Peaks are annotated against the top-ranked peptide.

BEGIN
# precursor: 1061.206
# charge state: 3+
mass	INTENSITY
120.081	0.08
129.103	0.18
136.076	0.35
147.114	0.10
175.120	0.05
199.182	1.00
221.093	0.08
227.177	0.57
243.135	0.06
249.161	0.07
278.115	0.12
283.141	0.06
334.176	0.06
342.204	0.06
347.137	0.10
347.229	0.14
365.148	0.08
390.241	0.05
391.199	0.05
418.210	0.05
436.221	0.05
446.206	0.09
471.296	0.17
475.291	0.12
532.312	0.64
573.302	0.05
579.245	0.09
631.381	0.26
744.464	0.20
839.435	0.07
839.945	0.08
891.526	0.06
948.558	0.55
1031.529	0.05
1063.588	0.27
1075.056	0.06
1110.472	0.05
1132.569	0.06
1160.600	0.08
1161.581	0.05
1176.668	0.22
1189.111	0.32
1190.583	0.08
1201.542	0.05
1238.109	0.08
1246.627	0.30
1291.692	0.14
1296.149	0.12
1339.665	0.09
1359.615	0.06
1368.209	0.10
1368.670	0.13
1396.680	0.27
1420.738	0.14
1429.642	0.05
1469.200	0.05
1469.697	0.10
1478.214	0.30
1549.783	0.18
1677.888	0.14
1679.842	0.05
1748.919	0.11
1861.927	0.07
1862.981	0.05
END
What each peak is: 147.114: y1 +K; 347.229: y3 +SL; 475.291: y5 +GA; 532.312: y6 +G; 631.381: y7 +V; 744.464: y8 +L; 891.526: y9 +F; 948.558: y10 +G; 1063.588: y11 +D; 1176.668: y12 +I; 1291.692: y13 +D; 1420.738: y14 +E; 1549.783: y15 +E; 1677.888: y16 +K; 839.435: y16(2+); 1748.919: y17 +A; 1031.529: y20(2+) +AEL; 1075.056: y21(2+) +S; 1160.600: y23(2+) +GN; 1189.111: y24(2+) +G; 1246.627: y25(2+) +N[Deamidated]; 1296.149: y26(2+) +V; 1339.665: y27(2+) +S; 1396.680: y29(2+) +GG; 1478.214: y30(2+) +Y; 227.177: b2 +II; 390.241: b3 +Y; 129.103: y1-18; 1238.109: y25-17(2+); 1469.200: y30-18(2+); 1469.697: y30-17(2+); 573.302: b6-18; 199.182: a2; 221.093: int(YG); 243.135: int(EL); 278.115: int(YGG); 334.176: int(IYG); 365.148: int(YGGS); 391.199: int(IYGG); 120.081: imm F; 136.076: imm Y
Candidate peptides: {"IIYGGSVN[Deamidated]GGNSAELAKEEDIDGFLVGGASLK": "very high"}
Formula: C139H221N35O50
Calculated mass: 3180.5827 Da
Matched intensity: 82%
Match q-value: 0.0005
Organism: Arabidopsis thaliana

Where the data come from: Species: Arabidopsis thaliana. Sample conditions: strain: Col-0; genotype: wild type; material: seedlings (cotyledons); treatment: none (no lincomycin); time: 6 days after sowing; extract: soluble protein fraction. The digest was prepared with trypsin. The measurements were made on Q Exactive.